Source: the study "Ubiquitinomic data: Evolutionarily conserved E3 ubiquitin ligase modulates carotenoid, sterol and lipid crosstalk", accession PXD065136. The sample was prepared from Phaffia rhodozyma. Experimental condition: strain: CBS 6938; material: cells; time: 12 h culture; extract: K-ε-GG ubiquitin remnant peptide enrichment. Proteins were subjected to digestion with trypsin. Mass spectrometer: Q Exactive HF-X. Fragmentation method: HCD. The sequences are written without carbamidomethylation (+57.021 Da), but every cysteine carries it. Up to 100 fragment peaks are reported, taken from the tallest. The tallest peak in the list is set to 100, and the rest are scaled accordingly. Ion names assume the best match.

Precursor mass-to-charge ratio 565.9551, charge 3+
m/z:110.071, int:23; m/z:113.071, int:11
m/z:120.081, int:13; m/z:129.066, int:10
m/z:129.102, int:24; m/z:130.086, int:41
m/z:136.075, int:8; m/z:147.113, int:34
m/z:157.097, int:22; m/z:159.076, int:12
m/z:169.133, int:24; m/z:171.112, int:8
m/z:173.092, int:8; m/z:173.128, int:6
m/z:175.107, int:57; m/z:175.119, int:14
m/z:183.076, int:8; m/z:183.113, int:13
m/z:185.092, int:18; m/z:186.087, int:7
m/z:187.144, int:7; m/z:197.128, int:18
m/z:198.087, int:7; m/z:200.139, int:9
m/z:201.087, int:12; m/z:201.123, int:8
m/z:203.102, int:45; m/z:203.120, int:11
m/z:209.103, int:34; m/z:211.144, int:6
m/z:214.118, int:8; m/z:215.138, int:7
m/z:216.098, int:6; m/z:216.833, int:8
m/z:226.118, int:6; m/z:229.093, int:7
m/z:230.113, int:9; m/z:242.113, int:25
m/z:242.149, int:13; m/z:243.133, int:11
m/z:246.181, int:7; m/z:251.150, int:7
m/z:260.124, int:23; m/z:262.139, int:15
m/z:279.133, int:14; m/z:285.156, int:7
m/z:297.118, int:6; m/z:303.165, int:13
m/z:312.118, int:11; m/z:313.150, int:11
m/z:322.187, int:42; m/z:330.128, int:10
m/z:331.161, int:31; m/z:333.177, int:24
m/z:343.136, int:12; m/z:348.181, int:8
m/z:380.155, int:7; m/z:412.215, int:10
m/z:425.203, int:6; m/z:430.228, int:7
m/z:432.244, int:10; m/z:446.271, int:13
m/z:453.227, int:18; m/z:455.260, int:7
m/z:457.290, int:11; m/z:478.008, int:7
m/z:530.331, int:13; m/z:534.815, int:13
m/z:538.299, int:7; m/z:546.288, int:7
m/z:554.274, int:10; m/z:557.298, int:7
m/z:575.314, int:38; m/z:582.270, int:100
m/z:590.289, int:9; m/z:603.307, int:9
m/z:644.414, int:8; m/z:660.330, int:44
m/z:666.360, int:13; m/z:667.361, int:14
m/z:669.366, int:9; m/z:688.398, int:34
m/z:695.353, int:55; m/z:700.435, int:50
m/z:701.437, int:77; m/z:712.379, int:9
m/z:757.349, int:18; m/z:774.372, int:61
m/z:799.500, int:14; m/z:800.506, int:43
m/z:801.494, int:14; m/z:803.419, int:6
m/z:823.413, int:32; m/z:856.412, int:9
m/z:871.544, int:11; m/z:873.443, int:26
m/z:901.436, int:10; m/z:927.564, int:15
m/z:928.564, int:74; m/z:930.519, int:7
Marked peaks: y1 +K (147.11); y2 +D (262.14); y3 +A (333.18); y4 +V (432.24); y5 +N (546.29); y6 +G (603.31); y7 +G (660.33); y8 +N (774.37); y9 +V (873.44); b2 +AH (209.10); b3 +L (322.19); b4 +M (453.23); b5 +E (582.27); b6 +I (695.35); b6++ (348.18); b7 +Q (823.41); y1-H2O (129.10); y1-NH3 (130.09); y8-NH3 (757.35); y9-NH3 (856.41); a5 (554.27); a6 (667.36); int(NGG) (229.09); int(NVA) (285.16); int(NGGN) (343.14); int(IQVN) (455.26); immonium H (110.07)
Peptide: AHLMEIQVNGGNVADK
Probability correct: 99%
Runners-up: -
Error: +1.5 ppm | Bond coverage: 14 of 15 | Protein match: 60s ribosomal protein l3 (A0A0F7SSD0) | Location: 177-192 | Stretches of unproven order: A1-H2